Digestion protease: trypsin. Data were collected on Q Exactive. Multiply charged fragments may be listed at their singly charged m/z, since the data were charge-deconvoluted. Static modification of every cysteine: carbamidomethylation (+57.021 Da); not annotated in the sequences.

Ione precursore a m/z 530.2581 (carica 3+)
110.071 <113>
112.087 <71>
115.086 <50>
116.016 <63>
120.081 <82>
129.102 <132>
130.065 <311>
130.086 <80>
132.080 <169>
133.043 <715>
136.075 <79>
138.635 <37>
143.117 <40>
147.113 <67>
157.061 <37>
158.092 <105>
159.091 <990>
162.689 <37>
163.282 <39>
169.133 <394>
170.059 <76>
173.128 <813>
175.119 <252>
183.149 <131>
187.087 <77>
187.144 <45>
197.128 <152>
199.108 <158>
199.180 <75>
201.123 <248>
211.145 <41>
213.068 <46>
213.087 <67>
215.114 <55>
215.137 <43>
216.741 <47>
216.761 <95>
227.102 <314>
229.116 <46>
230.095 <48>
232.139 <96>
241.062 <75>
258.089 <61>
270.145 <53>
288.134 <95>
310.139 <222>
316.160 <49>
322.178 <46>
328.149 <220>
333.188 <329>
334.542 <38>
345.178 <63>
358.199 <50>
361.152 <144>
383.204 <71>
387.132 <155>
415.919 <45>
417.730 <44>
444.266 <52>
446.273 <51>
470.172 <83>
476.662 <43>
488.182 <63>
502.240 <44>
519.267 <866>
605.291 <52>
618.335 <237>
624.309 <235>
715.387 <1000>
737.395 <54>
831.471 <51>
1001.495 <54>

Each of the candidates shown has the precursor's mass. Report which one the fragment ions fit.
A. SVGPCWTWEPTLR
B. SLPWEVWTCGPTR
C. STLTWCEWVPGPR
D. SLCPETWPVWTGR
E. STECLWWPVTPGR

D; SLCPETWPVWTGR.

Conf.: 99%
Fragment assignments: 112.087 Imm-R-NH3; 133.043 Imm-C(cam); 158.092 y1-NH3; 159.091 Imm-W; 169.133 internal-PV-CO; 173.128 a2; 175.119 y1; 197.128 internal-PV; 199.108 internal-PE-CO; 201.123 b2; 215.114 y2-NH3; 227.102 internal-PE; 230.095 internal-CP-CO; 232.139 y2; 258.089 internal-CP; 288.134 internal-TW; 310.139 internal-PET-H2O; 316.160 y3-NH3; 328.149 internal-PET; 333.188 y3; 358.199 y6++; 361.152 b3; 383.204 internal-WPV; 387.132 internal-CPE; 488.182 internal-CPET; 502.240 y4-NH3; 519.267 y4; 618.335 y5; 715.387 y6